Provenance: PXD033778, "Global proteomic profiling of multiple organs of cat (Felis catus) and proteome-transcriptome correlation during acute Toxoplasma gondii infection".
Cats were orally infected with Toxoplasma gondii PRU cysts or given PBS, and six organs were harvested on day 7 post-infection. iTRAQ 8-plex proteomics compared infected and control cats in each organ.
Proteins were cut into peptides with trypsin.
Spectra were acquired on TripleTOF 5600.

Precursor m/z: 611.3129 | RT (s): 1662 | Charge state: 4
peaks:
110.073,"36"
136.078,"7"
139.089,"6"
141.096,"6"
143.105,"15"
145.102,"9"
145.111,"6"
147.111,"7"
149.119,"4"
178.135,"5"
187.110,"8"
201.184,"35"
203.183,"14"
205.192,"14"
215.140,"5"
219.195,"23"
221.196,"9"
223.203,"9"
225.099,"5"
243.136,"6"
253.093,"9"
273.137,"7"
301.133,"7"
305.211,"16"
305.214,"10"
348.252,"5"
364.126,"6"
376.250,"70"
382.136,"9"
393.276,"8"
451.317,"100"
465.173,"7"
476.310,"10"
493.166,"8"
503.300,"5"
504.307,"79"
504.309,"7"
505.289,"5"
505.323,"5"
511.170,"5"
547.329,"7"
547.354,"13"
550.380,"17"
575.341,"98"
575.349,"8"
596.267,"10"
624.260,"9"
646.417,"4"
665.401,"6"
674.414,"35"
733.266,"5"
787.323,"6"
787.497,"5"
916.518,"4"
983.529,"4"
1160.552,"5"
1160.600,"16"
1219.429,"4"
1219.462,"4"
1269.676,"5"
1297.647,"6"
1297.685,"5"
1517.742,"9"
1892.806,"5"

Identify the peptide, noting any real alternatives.
[iTRAQ8plex]-AQAVLEEDHYGMEDVK[iTRAQ8plex]
Est. probability: 99%

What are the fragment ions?
y(1) = 451.317; y(2) = 550.380; y(3) = 665.401; b(1) = 376.250; b(2) = 504.309; b(3) = 575.349; b(4) = 674.414; b(5) = 787.497; b(8) = 1160.600; b(9) = 1297.685; b(11) = 1517.742; a(1) = 348.252; a(2) = 476.310; a(3) = 547.354; a(4) = 646.417; a(9) = 1269.676; internal EDH-H2O = 364.126; internal EDH = 382.136; immonium H = 110.073; immonium Y = 136.078; intact tag = 305.211

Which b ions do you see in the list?
b1, b2, b3, b4, b5, b8, b9 and b11.

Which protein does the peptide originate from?
Lon protease homolog, mitochondrial (LONP1, A0ABI7ZML1), residues 484 to 499.

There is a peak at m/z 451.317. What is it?
m/z 451.317: y(1), the last residue (K), charge 1+.

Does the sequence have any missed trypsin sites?
No missed sites.